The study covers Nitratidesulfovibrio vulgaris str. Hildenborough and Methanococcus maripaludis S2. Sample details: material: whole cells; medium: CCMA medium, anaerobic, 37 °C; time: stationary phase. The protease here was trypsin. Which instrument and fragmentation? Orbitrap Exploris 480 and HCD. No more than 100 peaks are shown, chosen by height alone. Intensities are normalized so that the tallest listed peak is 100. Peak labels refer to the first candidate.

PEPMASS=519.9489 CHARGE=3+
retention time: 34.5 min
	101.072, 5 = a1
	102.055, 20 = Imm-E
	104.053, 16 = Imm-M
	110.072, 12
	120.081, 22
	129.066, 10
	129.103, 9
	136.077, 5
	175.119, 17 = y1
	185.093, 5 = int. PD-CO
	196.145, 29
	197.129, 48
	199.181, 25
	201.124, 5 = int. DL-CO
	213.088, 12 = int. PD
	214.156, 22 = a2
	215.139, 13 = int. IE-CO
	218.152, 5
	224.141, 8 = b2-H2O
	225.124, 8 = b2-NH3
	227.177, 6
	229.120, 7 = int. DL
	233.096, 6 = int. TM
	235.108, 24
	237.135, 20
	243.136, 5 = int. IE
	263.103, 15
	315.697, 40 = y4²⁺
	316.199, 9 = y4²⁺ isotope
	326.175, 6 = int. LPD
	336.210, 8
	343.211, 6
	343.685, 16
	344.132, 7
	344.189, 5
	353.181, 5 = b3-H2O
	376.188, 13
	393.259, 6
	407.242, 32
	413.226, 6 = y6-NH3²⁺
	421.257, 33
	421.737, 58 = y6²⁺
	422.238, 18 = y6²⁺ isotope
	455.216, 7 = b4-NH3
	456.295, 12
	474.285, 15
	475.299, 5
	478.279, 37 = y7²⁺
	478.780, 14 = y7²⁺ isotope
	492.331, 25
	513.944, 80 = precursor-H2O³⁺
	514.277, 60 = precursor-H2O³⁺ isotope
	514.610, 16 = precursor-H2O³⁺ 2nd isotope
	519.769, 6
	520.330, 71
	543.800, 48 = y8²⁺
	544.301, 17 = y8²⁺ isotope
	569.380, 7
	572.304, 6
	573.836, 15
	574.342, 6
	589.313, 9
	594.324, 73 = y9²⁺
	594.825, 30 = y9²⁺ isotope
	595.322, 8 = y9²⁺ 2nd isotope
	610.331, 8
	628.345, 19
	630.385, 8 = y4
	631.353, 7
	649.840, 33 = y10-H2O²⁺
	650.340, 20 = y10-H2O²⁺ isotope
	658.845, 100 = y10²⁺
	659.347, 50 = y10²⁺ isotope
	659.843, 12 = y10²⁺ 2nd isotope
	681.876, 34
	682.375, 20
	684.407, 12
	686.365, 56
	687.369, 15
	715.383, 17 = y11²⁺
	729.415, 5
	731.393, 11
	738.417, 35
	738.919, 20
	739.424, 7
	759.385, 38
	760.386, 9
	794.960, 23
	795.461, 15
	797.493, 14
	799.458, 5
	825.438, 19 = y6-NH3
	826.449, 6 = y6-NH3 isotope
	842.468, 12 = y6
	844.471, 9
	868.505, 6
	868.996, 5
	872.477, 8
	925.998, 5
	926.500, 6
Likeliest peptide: QIETMLPDLWRR
Confidence in the match: confident, 99%
PTMs: none; Elemental formula: C69H112N20O19S; Error: +7.4 ppm; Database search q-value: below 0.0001; Protein match: Mechanosensitive ion channel family protein (DVU_1544, Q72BU0); Position in protein: 213-224